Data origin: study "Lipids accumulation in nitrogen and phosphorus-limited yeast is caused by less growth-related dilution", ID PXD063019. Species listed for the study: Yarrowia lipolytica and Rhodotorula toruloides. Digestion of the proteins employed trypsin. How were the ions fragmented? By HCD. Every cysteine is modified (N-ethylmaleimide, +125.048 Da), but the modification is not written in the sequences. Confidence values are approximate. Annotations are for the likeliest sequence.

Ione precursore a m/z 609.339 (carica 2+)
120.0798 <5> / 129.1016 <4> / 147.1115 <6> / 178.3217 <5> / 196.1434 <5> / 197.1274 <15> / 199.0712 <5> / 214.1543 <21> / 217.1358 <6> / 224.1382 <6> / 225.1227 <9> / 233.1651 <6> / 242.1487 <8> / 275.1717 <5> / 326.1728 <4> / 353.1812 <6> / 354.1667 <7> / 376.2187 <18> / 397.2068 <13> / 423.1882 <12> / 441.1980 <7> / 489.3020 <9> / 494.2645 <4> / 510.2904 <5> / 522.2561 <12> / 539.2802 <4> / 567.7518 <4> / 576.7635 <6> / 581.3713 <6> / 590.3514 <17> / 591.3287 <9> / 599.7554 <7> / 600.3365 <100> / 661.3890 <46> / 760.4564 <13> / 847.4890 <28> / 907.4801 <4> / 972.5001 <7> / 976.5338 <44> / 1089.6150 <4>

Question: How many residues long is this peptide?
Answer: 11 amino acid residues.

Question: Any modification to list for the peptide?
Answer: None.

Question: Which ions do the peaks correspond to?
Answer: 147.1115 is y1 +K | 275.1717 is y2 +Q | 376.2187 is y3 +T | 489.3020 is y4 +I | 590.3514 is y5 +T | 661.3890 is y6 +A | 760.4564 is y7 +V | 847.4890 is y8 +S | 976.5338 is y9 +E | 1089.6150 is y10 +L | 242.1487 is b2 +QL | 129.1016 is y1-H2O | 224.1382 is b2-H2O | 225.1227 is b2-NH3 | 353.1812 is b3-H2O | 354.1667 is b3-NH3 | 441.1980 is b4-NH3 | 539.2802 is b5-H2O | 214.1543 is a2 | 600.3365 is precursor-H2O(2+)

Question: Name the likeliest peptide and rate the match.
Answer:
- QLESVATITQK (confidence 99%)

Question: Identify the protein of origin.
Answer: BY PROTMAP: gi|342319618|gb|EGU11565.1| Proteophosphoglycan ppg4 [Rhodotorula glutinis ATCC 204091] (FGENESH: predicted gene_6.114, A0A0K3CJJ5, Rhodotorula toruloides), residues 123 to 133.